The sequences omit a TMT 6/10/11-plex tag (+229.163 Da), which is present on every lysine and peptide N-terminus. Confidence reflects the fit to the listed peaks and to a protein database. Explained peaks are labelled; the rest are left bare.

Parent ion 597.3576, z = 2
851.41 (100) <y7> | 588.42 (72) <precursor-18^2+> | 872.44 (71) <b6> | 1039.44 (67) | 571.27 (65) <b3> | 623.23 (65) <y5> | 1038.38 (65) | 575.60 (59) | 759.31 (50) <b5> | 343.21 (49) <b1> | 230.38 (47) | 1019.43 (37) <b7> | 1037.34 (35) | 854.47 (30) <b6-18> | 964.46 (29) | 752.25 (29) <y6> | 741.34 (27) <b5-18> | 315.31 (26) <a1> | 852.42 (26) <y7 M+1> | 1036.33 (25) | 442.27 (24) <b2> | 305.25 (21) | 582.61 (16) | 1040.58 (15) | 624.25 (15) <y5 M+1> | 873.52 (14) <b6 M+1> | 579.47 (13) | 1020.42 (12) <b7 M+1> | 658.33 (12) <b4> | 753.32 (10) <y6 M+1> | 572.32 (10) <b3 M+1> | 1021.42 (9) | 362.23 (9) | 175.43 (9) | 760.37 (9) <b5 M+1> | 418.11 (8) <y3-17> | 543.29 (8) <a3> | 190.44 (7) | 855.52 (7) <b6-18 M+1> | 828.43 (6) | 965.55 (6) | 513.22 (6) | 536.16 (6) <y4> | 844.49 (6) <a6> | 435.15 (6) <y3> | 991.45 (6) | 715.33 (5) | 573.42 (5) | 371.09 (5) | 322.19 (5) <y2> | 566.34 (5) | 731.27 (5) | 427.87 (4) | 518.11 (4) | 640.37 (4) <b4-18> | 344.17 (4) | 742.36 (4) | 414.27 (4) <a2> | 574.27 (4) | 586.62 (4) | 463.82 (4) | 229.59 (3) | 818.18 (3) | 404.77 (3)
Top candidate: IVESTLFR, 0.99
Chemical formula: C52[13C]4H93N12[15N]O15; Mass error: -1.0 ppm; Intensity explained: 61%; Backbone bonds with an ion: 7 of 7; Order not shown by the fragments: none

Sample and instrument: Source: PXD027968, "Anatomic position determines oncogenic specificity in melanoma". The sample comes from Homo sapiens. Conditions of this sample: strain: WM3918; material: melanoma cells; genotype: CRKL overexpression; extract: anti-V5 immunoprecipitation; multiplexed groups: V5-tagged CRKL bait (6 replicates) and untagged CRKL control (5 replicates). The digest was prepared with trypsin. Spectra from Orbitrap Fusion Lumos, fragmentation method CID. Fragment tolerance: 0.5 m/z.